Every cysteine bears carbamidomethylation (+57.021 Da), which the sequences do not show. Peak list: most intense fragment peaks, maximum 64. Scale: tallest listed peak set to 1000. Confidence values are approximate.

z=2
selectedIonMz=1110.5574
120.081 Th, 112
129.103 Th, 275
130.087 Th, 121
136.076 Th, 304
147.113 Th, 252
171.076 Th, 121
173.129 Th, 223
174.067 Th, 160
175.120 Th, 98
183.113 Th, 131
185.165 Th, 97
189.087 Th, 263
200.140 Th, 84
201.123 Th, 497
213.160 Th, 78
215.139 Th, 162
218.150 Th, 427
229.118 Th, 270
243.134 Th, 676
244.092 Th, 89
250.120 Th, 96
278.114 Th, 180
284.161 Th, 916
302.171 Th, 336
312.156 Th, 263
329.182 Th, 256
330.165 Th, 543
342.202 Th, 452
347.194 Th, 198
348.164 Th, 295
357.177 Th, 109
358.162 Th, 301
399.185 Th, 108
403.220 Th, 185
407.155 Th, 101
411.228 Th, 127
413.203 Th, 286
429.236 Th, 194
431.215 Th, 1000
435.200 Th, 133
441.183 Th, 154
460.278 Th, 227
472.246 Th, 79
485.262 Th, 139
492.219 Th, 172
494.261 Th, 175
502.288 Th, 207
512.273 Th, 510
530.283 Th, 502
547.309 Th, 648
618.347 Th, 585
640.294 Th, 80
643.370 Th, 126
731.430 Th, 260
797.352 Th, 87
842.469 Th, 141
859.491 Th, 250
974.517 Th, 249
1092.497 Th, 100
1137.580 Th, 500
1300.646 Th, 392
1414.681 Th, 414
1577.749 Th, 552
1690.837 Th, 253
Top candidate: TSLEVIYNYYDQLASLEAK
How sure: 0.99
Runners-up: none in contention
Modifications: none; Elemental formula: C101H154N22O34; Backbone bonds with an ion: 17 of 18; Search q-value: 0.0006; Residues the ladder does not order: T1-S2
Annotation: 431.22 is b(4); 284.16 is b(3)-H2O; 243.13 is int. LE; 547.31 is y(5); 618.35 is y(6); 1577.75 is y(13); 330.17 is y(3)-NH3; 512.27 is b(5)-H2O; 530.28 is b(5); 1137.58 is y(10); 201.12 is y(2)-NH3; 342.20 is int. LEV; 218.15 is y(2); 1414.68 is y(12); 1300.65 is y(11); 302.17 is b(3); 136.08 is imm(Y); 413.20 is b(4)-H2O; 129.10 is y(1)-H2O; 229.12 is int. EV; 189.09 is b(2); 731.43 is y(7); 329.18 is y(3)-H2O; 1690.84 is y(14); 147.11 is y(1); 859.49 is y(8); 974.52 is y(9); 460.28 is y(4); 502.29 is a(5); 347.19 is y(3); 429.24 is int. SLEV; 403.22 is a(4); 278.11 is int. YN; 215.14 is int. LE-CO; 842.47 is y(8)-NH3; 643.37 is b(6); 171.08 is b(2)-H2O; 130.09 is y(1)-NH3; 357.18 is int. DQL; 407.16 is int. YDQ; 185.17 is int. VI-CO; 250.12 is int. YN-CO; 244.09 is int. DQ; 200.14 is y(2)-H2O; 213.16 is int. VI

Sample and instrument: Species in the dataset: Spodoptera frugiperda and Trichoplusia ni. Recorded for this sample: strain: Sf21; material: cells; extract: tryptic peptides, high pH reversed-phase prefractionated; method: MaxQuant Andromeda peak list, HCD FTMS. Digestion: trypsin. Fragments with a clear isotope pattern were recalculated as singly charged ions.